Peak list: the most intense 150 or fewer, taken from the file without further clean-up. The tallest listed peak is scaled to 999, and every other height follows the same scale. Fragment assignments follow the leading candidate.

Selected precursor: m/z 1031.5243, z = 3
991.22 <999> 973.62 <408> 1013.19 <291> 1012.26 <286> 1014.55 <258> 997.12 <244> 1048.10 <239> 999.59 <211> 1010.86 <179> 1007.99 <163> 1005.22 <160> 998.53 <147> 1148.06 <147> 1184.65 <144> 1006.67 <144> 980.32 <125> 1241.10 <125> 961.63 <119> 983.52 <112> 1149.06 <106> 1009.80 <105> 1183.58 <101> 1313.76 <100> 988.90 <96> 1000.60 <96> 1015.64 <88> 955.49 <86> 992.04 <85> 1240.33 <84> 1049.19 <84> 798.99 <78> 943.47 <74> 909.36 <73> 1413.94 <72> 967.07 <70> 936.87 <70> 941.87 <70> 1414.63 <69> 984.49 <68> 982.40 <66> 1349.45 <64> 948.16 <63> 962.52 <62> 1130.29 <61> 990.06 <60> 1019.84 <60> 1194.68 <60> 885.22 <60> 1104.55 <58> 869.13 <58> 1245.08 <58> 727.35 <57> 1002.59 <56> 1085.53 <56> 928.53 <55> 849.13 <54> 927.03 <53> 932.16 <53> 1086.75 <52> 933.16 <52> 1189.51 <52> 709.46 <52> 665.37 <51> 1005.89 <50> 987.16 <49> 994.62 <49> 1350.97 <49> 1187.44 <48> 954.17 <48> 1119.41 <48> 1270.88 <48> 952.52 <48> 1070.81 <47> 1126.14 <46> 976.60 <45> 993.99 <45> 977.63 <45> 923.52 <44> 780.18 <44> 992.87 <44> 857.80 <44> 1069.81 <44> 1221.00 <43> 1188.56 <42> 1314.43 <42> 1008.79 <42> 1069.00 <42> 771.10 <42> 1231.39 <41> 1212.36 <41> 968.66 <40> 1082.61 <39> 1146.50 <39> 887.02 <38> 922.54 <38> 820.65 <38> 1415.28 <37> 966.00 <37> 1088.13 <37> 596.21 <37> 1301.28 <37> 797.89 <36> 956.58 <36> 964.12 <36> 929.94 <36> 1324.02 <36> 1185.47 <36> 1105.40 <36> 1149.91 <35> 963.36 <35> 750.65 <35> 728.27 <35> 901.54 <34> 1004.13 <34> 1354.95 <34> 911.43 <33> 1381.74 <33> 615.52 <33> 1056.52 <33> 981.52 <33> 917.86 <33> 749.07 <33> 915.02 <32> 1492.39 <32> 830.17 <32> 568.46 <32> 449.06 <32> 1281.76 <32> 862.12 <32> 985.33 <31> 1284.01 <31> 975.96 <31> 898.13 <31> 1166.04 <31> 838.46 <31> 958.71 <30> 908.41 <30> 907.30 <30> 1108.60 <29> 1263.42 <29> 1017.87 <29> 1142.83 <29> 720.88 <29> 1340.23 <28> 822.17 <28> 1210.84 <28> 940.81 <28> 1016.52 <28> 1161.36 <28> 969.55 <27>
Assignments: y18 2+ (1048.10); y20 2+ +SL (1148.06); y21 2+ +A (1183.58); y22 2+ +L (1240.33); y23 2+ +F (1313.76); b9 (998.53)
Putative peptide: EHEAFLASLAGAQEDFNYLLELDKQIK (high)
Chemical formula: C140H214N34O45
Monoisotopic mass: 3091.5502 Da
Error: +0.3 ppm
Matched intensity: 8%
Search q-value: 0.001
Observed mass: 3091.551 Da
Order taken from the database: E1-A4, S8-L9, A10-K27

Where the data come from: Protease: trypsin. Precursor fragmentation: CID. Fragment tolerance: 0.5 m/z.